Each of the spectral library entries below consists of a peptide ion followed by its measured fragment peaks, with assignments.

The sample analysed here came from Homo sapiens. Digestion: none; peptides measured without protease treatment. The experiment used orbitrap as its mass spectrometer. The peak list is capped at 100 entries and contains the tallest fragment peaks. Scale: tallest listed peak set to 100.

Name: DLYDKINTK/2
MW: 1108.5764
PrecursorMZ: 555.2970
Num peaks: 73
84.081 8 Imm-K-NH3
86.097 10 Imm-L/I
88.040 1 a1
110.072 1
112.088 2
120.081 1
129.103 14 y1-H2O
131.082 1
136.076 29 Imm-Y
141.103 1
147.113 8 y1
159.077 2
175.120 11
183.113 3
201.124 75 a2
212.104 1
216.099 1 int NT
217.361 4
229.118 19 b2
230.150 1 y2-H2O
244.130 3 int DK
248.161 7 y2
249.161 2
259.165 4
279.098 1 int YD
302.193 1 y5 2+
326.183 1
345.177 1 y3-NH3
359.710 1 y6 2+
362.205 11 y3
380.193 1
381.195 5
384.209 1
392.184 1 b3
397.215 1
398.223 4
399.208 1
401.235 1
407.193 1 int YDK
432.239 2 y7-H2O 2+
432.731 1 y7-NH3 2+
450.238 1
470.273 1
471.254 1 int DKIN
475.287 10 y4
495.277 11
498.287 1
507.208 1 b4
520.276 6 int LYDK
521.256 7
537.299 8
538.282 29
538.765 1
546.294 6 precursor-H2O 2+
546.783 4 precursor-NH3 2+
603.383 17 y5
617.294 1 b5-H2O
634.315 2
653.365 3
700.407 2 y6-H2O
701.395 3
718.412 32 y6
735.366 3
748.389 3 b6
823.475 2
829.468 5
862.427 2 b7
863.457 7 y7-H2O
881.472 100 y7
894.524 1
899.466 3
915.514 2
994.558 14 y8
Conf.: high, 99%

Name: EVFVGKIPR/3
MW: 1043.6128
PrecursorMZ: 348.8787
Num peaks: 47
84.045 6 Imm-E-H2O
84.082 3 Imm-K-NH3
86.097 14 Imm-L/I
102.056 3 a1
112.087 1 Imm-R-NH3
120.081 63 Imm-F
127.087 1
129.103 20
136.590 1 y2 2+
138.092 2
141.102 1
155.118 2
169.098 1
175.120 9 y1
183.113 45
186.124 14 int GK
187.109 3
201.124 9 a2
211.108 4 b2-H2O
219.150 31 int VF-CO
247.145 7 int VF
248.667 1 y4-NH3 2+
255.146 3 y2-NH3
259.179 1
271.214 3
272.173 32 y2
272.842 2 y7 3+
272.983 1
277.178 1 y5-NH3 2+
281.199 2
285.135 1
285.194 2 int VGK
299.209 2 int GKI
342.197 1
358.176 4 b3-H2O
385.257 25 y3
391.241 2
398.253 8
415.735 1
429.253 1
450.211 2
513.353 11 y4
546.323 1
549.279 8
570.374 100 y5
669.442 41 y6
816.510 27 y7
Conf.: high, 99%